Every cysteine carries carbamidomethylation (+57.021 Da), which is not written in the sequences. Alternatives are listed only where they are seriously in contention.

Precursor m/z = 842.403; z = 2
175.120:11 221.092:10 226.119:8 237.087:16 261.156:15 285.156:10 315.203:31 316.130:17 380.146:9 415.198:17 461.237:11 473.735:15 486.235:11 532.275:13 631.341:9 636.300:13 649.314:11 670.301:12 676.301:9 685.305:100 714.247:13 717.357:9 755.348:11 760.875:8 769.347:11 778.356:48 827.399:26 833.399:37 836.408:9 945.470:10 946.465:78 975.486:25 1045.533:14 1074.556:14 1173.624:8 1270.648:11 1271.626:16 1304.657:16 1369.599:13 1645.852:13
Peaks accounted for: y3 = 315.203, y9 = 975.486, y10 = 1074.556, y11 = 1173.624, y12 = 1304.657, y13++ = 717.357, y14++ = 760.875, b3 = 380.146, b12 = 1369.599, prec-H2O++ = 833.399
Suggested sequence: YSEMVVPILSPDPAK + a calcium ion in place of two protons (+37.947 Da) (site open)
ID confidence: 0.90
Taxon: Chlamydomonas reinhardtii
Neutral mass: 1682.791 Da

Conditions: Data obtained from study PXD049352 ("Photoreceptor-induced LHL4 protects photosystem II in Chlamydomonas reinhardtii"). The sample comes from Chlamydomonas reinhardtii. Protein digestion was performed with trypsin. The experiment used Orbitrap Exploris 480 as its mass spectrometer.